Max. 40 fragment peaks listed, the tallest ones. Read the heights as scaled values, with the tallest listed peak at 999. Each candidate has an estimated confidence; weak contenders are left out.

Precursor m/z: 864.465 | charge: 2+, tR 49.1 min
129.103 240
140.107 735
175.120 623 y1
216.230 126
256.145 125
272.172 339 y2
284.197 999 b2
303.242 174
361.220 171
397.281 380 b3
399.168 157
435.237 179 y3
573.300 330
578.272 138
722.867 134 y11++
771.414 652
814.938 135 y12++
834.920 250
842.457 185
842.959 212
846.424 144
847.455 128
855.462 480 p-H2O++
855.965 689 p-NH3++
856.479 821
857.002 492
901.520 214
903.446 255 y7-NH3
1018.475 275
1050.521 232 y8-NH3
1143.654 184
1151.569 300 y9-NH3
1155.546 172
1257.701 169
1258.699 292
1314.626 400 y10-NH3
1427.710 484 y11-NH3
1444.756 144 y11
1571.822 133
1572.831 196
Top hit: VK(prop)IYTFNQSRYPR [0.90]
Calculated monoisotopic mass: 1726.9155 Da
Matched intensity: 46%
Bonds covered: 6 of 12
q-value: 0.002
Source protein: UTP--glucose-1-phosphate uridylyltransferase (UGP2, Q16851)
Residues: 183-195
Protein's organism: Homo sapiens

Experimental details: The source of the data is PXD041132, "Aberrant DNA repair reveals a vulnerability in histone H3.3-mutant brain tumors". Source organism: Homo sapiens. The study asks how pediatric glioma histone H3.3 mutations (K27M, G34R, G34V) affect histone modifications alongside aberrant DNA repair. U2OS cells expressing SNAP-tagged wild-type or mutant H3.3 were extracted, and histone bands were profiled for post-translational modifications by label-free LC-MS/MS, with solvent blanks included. The sample: strain: U2OS; material: cells (histone gel bands from total extract). The sample was digested using trypsin. Tandem mass spectra were obtained on Q Exactive HF by means of HCD fragmentation.